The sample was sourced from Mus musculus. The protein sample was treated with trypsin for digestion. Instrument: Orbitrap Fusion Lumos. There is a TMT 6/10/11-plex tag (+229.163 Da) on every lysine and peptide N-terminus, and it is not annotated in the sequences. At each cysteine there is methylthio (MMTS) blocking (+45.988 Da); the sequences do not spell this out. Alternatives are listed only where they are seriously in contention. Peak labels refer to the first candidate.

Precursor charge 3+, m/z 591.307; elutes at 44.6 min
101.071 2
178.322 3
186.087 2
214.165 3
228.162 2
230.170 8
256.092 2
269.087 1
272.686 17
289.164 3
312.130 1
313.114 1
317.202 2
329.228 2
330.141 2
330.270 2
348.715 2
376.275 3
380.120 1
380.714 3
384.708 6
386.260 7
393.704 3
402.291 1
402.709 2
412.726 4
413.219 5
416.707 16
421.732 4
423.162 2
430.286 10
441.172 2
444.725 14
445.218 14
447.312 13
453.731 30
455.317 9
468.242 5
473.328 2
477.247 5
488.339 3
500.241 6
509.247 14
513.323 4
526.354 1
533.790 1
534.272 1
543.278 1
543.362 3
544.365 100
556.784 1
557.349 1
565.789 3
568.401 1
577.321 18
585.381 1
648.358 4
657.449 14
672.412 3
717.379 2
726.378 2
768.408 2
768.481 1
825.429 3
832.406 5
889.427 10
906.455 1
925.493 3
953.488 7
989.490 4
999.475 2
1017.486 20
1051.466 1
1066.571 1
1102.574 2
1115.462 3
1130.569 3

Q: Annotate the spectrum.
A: y2 = 447.31, y3 = 544.37, y3^2 = 272.69, y4 = 657.45, y4^2 = 329.23, b1 = 317.20, b2 = 430.29, b3 = 577.32, b4 = 648.36, b8 = 1115.46, y3-18 = 526.35, y5-17 = 768.48, b3-64 = 513.32, b5-98 = 717.38, b6-98 = 832.41, b7-98 = 889.43, b8-98 = 1017.49, b8-64 = 1051.47, b9-98 = 1130.57, a2 = 402.29, int(GQ) = 186.09, int(PK) = 455.32, int(LPK) = 568.40, Imm-Q = 101.07, whole tag = 230.17

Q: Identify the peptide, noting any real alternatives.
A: SLM(ox)AS(ph)DGQLPKA, probability 0.99

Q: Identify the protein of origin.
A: Sarcospan (Sspn, Q62147), residues 205 to 216.

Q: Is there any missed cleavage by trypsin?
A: 1 in total, after K11.

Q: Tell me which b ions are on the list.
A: b1, b2, b3, b4 and b8.

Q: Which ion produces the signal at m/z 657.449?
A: At m/z 657.449: y4, corresponding to the last 4 residues (LPKA), charge 1+.